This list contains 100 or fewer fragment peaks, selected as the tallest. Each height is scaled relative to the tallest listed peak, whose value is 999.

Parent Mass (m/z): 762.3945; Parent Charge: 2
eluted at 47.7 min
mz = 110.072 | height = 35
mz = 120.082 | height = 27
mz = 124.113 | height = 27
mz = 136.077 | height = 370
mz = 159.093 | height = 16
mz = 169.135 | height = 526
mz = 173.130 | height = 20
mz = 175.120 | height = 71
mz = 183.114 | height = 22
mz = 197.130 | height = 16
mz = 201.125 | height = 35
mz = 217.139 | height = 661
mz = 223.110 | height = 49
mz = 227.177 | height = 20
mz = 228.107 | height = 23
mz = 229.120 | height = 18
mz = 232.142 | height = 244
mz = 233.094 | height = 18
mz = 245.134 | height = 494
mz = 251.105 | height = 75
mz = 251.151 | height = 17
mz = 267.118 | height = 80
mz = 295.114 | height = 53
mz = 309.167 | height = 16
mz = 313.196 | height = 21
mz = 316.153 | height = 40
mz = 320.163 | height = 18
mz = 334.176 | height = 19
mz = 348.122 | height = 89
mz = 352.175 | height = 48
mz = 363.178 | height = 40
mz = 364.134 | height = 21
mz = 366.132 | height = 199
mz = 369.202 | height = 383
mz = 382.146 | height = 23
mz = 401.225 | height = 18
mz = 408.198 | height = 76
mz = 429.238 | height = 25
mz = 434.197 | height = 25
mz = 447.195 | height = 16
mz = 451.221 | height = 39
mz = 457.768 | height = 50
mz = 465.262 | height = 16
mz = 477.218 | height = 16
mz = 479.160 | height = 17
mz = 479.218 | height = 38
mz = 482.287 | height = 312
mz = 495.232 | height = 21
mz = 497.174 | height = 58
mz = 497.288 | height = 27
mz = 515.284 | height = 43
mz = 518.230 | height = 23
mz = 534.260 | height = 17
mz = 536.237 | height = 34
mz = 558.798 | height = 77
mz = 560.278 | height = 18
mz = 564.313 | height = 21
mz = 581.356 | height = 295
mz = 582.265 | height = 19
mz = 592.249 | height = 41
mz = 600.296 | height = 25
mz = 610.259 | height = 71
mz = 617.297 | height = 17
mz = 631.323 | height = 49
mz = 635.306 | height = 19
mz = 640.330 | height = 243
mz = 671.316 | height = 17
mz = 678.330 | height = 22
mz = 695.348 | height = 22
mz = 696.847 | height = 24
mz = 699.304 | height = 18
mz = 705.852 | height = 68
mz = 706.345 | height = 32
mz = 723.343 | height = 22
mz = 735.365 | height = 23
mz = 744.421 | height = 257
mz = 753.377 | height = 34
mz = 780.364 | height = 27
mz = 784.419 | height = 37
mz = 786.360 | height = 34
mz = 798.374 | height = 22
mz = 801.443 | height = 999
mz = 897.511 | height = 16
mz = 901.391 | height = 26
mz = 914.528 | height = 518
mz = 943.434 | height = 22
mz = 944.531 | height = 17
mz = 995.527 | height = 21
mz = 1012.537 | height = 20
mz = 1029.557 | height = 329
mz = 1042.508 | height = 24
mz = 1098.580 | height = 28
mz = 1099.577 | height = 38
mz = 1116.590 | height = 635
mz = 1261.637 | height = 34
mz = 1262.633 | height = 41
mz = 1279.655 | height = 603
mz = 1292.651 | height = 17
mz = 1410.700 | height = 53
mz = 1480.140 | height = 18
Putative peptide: LMYSDLGYVIHGR (99%)
Chemical formula: C69H106N18O19S | Bonds covered: 12 of 12 | Protein match: Ectonucleotide pyrophosphatase/phosphodiesterase family member 7 (ENPP7, Q6UWV6) | Location: 331-343 | Order not fixed by the main ion series: none
Peak annotations: 175.120 is y1; 232.142 is y2; 369.202 is y3; 482.287 is y4; 581.356 is y5; 744.421 is y6; 801.443 is y7; 401.225 is y7²⁺; 914.528 is y8; 457.768 is y8²⁺; 1029.557 is y9; 515.284 is y9²⁺; 1116.590 is y10; 558.798 is y10²⁺; 1279.655 is y11; 640.330 is y11²⁺; 1410.700 is y12; 705.852 is y12²⁺; 245.134 is b2; 408.198 is b3; 495.232 is b4; 610.259 is b5; 723.343 is b6; 780.364 is b7; 943.434 is b8; 1042.508 is b9; 1292.651 is b11; 352.175 is y3-NH3; 465.262 is y4-NH3; 784.419 is y7-NH3; 1012.537 is y9-NH3; 1098.580 is y10-H2O; 1261.637 is y11-H2O; 1262.633 is y11-NH3; 631.323 is y11-H2O²⁺; 696.847 is y12-H2O²⁺; 477.218 is b4-H2O; 592.249 is b5-H2O; 217.139 is a2; 582.265 is a5; 695.348 is a6; 201.125 is internal DL-CO; 223.110 is internal YS-CO; 229.120 is internal DL; 233.094 is internal YS-H2O; 251.105 is internal YS; 251.151 is internal IH; 267.118 is internal MY-CO; 295.114 is internal MY; 316.153 is internal SDL; 320.163 is internal GYV; 334.176 is internal LGY; 348.122 is internal YSD-H2O; 364.134 is internal MYS-H2O; 366.132 is internal YSD; 382.146 is internal MYS; 479.218 is internal YSDL; 497.174 is internal MYSD; 110.072 is immonium H; 136.077 is immonium Y

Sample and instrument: The sample was taken from Homo sapiens. Fragmentation | HCD.